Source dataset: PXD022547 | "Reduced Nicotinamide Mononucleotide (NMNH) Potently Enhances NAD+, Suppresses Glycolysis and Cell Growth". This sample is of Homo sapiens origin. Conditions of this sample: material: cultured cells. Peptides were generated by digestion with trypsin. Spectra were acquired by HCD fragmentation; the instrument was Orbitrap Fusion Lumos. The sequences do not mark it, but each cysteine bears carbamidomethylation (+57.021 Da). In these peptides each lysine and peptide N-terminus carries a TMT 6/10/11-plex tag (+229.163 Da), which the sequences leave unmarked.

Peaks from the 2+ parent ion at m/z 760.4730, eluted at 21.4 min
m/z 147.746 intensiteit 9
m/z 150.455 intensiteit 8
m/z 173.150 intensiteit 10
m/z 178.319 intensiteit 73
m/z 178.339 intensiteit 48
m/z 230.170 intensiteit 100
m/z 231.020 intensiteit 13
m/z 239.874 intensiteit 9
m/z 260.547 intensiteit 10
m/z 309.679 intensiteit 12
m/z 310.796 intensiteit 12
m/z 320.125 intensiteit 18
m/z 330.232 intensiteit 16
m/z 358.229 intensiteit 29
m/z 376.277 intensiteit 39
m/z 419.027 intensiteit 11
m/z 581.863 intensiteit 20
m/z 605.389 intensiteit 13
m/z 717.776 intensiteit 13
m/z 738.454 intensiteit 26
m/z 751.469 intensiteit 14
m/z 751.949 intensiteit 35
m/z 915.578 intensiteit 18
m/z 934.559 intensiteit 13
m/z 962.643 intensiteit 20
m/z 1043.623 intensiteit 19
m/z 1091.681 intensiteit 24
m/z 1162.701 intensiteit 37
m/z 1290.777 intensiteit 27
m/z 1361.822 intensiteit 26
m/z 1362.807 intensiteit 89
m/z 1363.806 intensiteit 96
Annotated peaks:
376.277 → y1 +K
605.389 → y3 +QT
962.643 → y4 +K
1091.681 → y5 +E
1162.701 → y6 +A
581.863 → y6++
358.229 → b1 +Q
915.578 → b4 +AEK
1043.623 → b5 +Q
330.232 → a1
751.469 → parent-H2O++
751.949 → parent-NH3++
230.170 → tag ion
Proposed peptides:
#1 QAEKQTK | 0.99
Modified residues: only the fixed ones | Intensity explained: 42% | Bond coverage: 6 of 6 | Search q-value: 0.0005 | Source protein: ATP-binding cassette sub-family F member 1 (ABCF1, Q8NE71) | Organism: Homo sapiens | Neutral mass: 1518.931 Da